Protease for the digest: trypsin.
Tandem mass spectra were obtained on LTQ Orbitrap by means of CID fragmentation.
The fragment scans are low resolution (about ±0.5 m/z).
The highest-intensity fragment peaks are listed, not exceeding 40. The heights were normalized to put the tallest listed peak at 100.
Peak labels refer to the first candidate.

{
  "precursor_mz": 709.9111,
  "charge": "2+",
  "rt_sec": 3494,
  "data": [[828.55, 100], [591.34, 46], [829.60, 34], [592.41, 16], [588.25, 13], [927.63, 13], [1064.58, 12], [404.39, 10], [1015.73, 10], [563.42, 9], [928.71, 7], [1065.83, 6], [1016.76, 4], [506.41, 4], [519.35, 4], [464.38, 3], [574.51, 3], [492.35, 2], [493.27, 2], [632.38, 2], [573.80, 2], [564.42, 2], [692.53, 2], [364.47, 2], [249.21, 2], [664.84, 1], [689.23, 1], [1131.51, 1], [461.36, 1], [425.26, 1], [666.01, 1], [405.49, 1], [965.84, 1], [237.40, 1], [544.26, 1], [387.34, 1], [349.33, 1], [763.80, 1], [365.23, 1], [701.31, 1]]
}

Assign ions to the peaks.
- 404.39: y4
- 519.35: y5 +D
- 632.38: y6 +L
- 828.55: y8 +PV
- 927.63: y9 +V
- 1064.58: y10 +H
- 492.35: b4
- 591.34: b5 +V
- 1015.73: b9
- 574.51: b5-NH3
- 563.42: a5
- 405.49: y4+i
- 592.41: b5+i
- 829.60: y8+i
- 928.71: y9+i
- 1016.76: b9+i

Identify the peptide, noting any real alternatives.
LLQHVPVLDTGAR (high, 99%)